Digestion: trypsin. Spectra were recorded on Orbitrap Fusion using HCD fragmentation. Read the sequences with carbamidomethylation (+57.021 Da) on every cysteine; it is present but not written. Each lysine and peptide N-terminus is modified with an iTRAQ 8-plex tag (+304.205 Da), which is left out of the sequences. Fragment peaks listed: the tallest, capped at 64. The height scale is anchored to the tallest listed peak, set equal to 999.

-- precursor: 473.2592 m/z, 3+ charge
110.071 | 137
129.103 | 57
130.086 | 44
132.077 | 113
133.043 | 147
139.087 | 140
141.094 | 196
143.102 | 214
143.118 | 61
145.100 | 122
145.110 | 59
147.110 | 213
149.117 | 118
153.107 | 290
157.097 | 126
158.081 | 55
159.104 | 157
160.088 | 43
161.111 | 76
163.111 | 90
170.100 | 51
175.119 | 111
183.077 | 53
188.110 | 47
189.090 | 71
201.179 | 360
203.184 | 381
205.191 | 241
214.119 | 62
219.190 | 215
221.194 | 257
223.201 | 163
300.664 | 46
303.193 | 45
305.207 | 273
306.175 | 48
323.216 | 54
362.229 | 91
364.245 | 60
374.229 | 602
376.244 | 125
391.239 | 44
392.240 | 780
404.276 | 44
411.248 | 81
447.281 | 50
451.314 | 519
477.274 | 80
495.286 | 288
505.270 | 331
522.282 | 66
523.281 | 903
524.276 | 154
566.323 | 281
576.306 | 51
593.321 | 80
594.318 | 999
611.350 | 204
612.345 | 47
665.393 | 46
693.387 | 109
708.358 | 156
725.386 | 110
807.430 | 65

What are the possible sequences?
SMAVNCK (confident, 99%)

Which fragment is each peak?
133.043: Imm-C(cam)
214.119: int. VN
306.175: y_2++
364.245: a_1
392.240: b_1
451.314: y_1
495.286: a_2
505.270: b_2-H2O
523.281: b_2
566.323: a_3
576.306: b_3-H2O
594.318: b_3
611.350: y_2
665.393: a_4
693.387: b_4
708.358: y_3-NH3
725.386: y_3
807.430: b_5